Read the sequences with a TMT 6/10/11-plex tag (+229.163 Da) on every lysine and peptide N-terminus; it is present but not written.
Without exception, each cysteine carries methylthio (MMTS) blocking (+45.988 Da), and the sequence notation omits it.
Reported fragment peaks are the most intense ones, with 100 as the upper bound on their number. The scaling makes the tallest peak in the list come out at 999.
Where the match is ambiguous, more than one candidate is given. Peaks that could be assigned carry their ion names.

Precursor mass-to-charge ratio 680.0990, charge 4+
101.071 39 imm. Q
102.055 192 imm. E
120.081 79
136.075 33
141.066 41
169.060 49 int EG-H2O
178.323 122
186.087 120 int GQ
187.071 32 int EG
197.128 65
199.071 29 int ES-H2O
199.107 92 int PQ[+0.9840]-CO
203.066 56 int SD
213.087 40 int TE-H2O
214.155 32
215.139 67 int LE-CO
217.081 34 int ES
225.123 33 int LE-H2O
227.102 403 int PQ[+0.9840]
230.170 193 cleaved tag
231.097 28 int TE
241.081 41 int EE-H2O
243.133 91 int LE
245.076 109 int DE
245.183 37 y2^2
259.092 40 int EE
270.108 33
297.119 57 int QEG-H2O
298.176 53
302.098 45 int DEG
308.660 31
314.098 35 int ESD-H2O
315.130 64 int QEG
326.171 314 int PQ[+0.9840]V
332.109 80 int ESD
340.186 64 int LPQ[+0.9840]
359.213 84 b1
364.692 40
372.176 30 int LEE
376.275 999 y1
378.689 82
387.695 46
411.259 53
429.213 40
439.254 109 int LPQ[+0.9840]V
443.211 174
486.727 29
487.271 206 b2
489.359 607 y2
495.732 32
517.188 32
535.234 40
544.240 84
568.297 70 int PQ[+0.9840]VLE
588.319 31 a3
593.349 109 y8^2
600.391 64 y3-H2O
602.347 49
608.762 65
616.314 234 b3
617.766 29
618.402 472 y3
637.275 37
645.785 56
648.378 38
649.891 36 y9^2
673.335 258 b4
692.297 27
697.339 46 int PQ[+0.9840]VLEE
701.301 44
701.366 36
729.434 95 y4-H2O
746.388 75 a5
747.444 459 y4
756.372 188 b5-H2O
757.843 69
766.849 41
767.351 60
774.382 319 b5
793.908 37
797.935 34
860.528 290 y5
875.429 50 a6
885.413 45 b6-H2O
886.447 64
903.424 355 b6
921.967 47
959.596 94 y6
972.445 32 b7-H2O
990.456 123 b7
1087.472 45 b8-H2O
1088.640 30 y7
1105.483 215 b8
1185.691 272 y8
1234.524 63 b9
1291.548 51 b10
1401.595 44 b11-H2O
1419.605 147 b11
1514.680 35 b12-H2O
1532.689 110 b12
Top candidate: EQEGTESDEGQLPQ[+0.9840]VLEELK
Chance of being right: 99%
PTMs: deamidation on Q14
Matched intensity: 83%
Source protein: Obscurin (Obscn, A2AAJ9)
Taxon: Mus musculus
Measured neutral mass: 2716.367 Da
Residues whose order the peaks leave open: none

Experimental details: Sample origin: Mus musculus. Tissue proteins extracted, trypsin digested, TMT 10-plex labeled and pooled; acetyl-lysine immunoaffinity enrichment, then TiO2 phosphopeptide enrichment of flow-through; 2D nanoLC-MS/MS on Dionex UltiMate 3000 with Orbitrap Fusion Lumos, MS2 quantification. Sample conditions: strain: C57BL/6J; material: quadriceps muscle; extract: TiO2 phosphopeptide enrichment (acetyl-lysine flow-through); sex: female; mixed groups: young, aged, aged + Corylin, pooled reference. Proteins were digested with trypsin. The instrument in this experiment was Orbitrap Fusion Lumos.